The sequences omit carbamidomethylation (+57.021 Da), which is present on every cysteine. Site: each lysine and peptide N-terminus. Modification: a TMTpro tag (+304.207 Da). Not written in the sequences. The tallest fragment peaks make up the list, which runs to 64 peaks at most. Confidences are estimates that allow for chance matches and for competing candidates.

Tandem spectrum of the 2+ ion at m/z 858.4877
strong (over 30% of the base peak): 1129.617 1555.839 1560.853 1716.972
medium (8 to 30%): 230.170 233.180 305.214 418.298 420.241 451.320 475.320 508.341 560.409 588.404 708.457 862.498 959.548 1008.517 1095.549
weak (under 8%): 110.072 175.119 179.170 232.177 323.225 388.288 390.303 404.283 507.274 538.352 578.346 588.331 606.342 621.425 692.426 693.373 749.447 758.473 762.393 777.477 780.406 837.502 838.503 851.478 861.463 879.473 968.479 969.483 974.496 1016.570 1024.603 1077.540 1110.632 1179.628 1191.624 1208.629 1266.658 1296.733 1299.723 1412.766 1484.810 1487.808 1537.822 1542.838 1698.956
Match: N[Deamidated]SVSSVESIGK, near certain
Molecular formula: C61[13C]14H128N14[15N]4O26; Theoretical neutral mass: 1714.9598 Da; Precursor mass error: +0.6 ppm; Protein: Collagen alpha-1(VI) chain (COL6A1, A0A9F2R3C1); Observed mass: 1714.961 Da; Stretches of unproven order: none
Assigned peaks: 508.34 is y2, 451.32 is y1, 420.24 is b1, 1008.52 is b7, 305.21 is tag ion, 708.46 is y4, 1095.55 is b8, 879.47 is b6, 606.34 is b3, 780.41 is b5, 1110.63 is y8, 507.27 is b2, 1077.54 is b8-H2O, 621.43 is y3, 693.37 is b4, 1208.63 is b9, 1296.73 is y10, 578.35 is a3, 837.50 is y5, 762.39 is b5-H2O, 851.48 is a6, 861.46 is b6-H2O, 588.33 is b3-H2O

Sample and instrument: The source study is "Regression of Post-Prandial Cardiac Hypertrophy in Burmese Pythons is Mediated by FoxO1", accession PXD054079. The biological material was derived from Python bivittatus. Experimental condition: material: heart ventricle tissue; mixed: pooled feeding timepoints (TMT multiplex). Digestion was done with trypsin. What were the spectra measured on? Q Exactive HF-X. Fragments with a clear isotope pattern were recalculated as singly charged ions.